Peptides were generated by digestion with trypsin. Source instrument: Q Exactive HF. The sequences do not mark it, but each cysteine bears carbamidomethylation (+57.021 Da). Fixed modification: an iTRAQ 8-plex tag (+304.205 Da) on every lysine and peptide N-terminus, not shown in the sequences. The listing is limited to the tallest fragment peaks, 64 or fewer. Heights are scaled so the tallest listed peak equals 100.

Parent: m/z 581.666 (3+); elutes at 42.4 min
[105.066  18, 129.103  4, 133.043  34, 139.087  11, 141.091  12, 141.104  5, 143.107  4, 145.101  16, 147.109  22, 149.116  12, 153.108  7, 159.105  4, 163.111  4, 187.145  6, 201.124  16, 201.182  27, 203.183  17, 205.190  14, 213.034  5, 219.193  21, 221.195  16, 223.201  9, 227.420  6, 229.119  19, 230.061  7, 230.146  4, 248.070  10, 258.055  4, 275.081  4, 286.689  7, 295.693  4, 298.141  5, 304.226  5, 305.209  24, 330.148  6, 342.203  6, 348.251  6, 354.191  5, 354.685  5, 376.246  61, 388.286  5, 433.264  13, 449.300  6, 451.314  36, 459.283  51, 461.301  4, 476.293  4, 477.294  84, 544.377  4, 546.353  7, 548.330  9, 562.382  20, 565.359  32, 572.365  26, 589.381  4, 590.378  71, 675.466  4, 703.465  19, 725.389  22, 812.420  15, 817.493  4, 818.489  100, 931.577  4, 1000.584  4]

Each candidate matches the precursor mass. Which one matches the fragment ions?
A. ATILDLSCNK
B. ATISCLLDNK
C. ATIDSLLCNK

Pick A, ATILDLSCNK. A count of matched b and y ions gives 10 for A, 5 for B and 7 for C.

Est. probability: 0.99
Peak labels: 133.043 -> imm. C(cam), 201.124 -> internal LS, 229.119 -> internal LD, 230.061 -> internal SC-H2O, 248.070 -> internal SC, 275.081 -> internal CN, 305.209 -> intact tag, 342.203 -> internal ILD, 348.251 -> a1, 354.685 -> y3-NH3²⁺, 376.246 -> b1, 449.300 -> a2, 451.314 -> y1, 459.283 -> b2-H2O, 477.294 -> b2, 548.330 -> y2-NH3, 562.382 -> a3, 565.359 -> y2, 572.365 -> b3-H2O, 590.378 -> b3, 675.466 -> a4, 703.465 -> b4, 725.389 -> y3, 812.420 -> y4, 818.489 -> b5, 931.577 -> b6, 1000.584 -> b7-H2O